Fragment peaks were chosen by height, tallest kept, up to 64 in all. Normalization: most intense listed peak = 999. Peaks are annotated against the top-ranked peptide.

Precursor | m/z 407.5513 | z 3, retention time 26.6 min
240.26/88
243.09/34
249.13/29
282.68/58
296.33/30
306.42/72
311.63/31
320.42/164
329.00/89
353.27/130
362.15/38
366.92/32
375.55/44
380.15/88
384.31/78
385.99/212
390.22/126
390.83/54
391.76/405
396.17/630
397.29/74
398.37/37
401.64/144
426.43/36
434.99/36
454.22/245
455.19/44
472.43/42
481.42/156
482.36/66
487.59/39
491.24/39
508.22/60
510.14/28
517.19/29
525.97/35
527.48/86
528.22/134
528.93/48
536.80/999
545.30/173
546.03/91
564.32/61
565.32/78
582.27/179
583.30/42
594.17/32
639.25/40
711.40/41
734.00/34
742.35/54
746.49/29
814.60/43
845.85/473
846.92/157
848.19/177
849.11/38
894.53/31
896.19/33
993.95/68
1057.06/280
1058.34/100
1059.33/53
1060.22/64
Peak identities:
536.80	y9-NH3++ or y9-H2O++
454.22	y4
582.27	y5
545.30	y9++
320.42	b5++
481.42	y8++
401.64	prec-H2O+++
353.27	y3
380.15	b3-NH3
240.26	y2
384.31	b6++
455.19	y4 isotope
583.30	y5 isotope
711.40	y6
639.25	b5
491.24	b8++
243.09	b2-NH3
510.14	b4
Candidates, best first:
1) MQHLEQTLSK(+6) - high, 99%
Chemical formula: C45[13C]6H87N15O17S
Precursor error: -0.5 ppm
Share of listed intensity explained: 38%
Backbone bonds with an ion: 7 of 9
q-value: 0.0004
Neutral mass: 1219.632 Da

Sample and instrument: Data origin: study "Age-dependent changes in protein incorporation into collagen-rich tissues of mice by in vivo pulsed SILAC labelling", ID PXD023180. The sample analysed here came from Mus musculus. Experimental condition: treatment: pulsed SILAC heavy lysine diet. Enzymatic digestion was performed using trypsin. The fragments were produced by CID. Fragments were measured at unit resolution, so match them within 0.5 m/z.